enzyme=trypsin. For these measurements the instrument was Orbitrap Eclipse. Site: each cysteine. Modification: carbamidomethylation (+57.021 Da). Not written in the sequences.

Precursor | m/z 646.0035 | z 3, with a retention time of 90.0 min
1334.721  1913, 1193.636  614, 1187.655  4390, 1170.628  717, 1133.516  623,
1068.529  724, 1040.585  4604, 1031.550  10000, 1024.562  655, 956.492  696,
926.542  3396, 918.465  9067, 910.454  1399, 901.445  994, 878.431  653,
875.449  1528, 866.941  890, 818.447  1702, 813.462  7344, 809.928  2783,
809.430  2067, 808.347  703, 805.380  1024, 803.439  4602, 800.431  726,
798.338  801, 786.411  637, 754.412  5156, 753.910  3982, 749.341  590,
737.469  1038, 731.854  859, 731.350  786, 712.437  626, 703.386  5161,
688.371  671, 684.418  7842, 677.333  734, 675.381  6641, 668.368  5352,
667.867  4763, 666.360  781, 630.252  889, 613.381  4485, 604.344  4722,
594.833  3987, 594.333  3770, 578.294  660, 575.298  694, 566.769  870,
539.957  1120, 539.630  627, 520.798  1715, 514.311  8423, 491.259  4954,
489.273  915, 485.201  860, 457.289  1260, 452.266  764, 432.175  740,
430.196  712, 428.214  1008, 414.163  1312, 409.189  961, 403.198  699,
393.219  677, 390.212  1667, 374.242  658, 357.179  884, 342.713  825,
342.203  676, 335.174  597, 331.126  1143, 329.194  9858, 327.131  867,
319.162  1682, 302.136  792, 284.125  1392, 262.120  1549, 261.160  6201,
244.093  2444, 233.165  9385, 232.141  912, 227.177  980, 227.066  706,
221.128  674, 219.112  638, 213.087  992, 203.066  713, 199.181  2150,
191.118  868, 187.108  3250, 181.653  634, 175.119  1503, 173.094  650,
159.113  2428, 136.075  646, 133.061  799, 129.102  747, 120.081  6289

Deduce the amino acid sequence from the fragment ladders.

The precursor, m/z 646.0035 with charge state 3+, has neutral mass 1934.989 Da.

y ions, from the C-terminus, starting at water plus a proton (19.018):
y1 175.119: +156.101 = R
y2 232.141: +57.022 = G
y3 329.194: +97.053 = P
y4 457.289: +128.095 = K
y5 514.311: +57.022 = G
y6 613.381: +99.070 = V
y7 684.418: +71.037 = A
y8 813.462: +129.044 = E
y9 926.542: +113.080 = L/I
y10 1040.585: +114.043 = N
y11 1187.655: +147.070 = F
y12 1334.721: +147.066 = F
The gap from the last y ion to the whole peptide (MH+) is 601.27, which corresponds to a gap, left open

b ladder from the N-terminus, baseline proton = 1.007:
b2 187.108: +186.101 = a mass that would fit S + V
b3 302.136: +115.028 = D
b4 430.196: +128.060 = Q
b 749.341: +319.145 = a mass that would fit R + Y

Between the cleavages of b 430.196 and y 1334.721, by the precursor mass: 172.09 = a mass that would fit A + T

The steps fix <186.101>DQ<172.09>FFNLEAVGKPGR, where a mass stands for residues that they leave open. Any L could be I.

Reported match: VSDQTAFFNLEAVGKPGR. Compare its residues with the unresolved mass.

Gap 186.101 -> VS (186.100)
Gap 172.09 -> TA (172.085)
Whole peptide: calculated 1934.985 Da, measured 1934.989.

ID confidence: confident
Annotated peaks:
120.081  imm(F)
159.113  a2
173.094  TA internal
175.119  y1
187.108  b2
191.118  AF-CO internal
203.066  SD internal
219.112  AF internal
232.141  y2
244.093  DQ internal
262.120  FN internal
284.125  b3-H2O
302.136  b3
329.194  y3
331.126  SDQ internal
342.713  y7^2
357.179  NLE internal
409.189  FFN internal
428.214  NLEA internal
430.196  b4
432.175  SDQT internal
457.289  y4
514.311  y5
520.798  y10^2
594.333  y11^2
594.833  y11^2 isotope
613.381  y6
667.867  y12^2
668.368  y12^2 isotope
684.418  y7
703.386  y13^2
749.341  b7
753.910  y14^2
754.412  y14^2 isotope
809.430  y15-NH3^2
809.928  y15-NH3^2 isotope
813.462  y8
866.941  y16-NH3^2
875.449  y16^2
910.454  y17-NH3^2
926.542  y9
1040.585  y10
1170.628  y11-NH3
1187.655  y11
1334.721  y12
Another precursor seems to contribute: FLLDQAITSAGR (2+), giving b2 261.160, b3 374.242, y4 390.212, b4 489.273, y5 491.259, y6 604.344, y7 675.381, b6 688.371, y8 803.439, y9 918.465, y10 1031.550